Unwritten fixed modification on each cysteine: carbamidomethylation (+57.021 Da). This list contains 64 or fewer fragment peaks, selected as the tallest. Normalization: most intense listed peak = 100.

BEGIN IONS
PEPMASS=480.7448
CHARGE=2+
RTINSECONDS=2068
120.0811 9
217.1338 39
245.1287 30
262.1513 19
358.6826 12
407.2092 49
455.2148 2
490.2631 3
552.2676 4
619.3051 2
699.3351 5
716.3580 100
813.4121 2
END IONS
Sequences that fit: {"FPPELDSR": 0.99}
PTMs: none
Theoretical neutral mass: 959.4712 Da
Precursor neutral mass: 959.475 Da
Fragment annotation:
262.1513	y2
490.2631	y4
619.3051	y5
716.3580	y6
358.6826	y6^2+
813.4121	y7
407.2092	y7^2+
245.1287	b2
699.3351	b6
217.1338	a2
455.2148	int. PELD
552.2676	int. PPELD
120.0811	imm F

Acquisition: Source organism: Homo sapiens. Protein digestion was performed with trypsin. Fragmentation by HCD.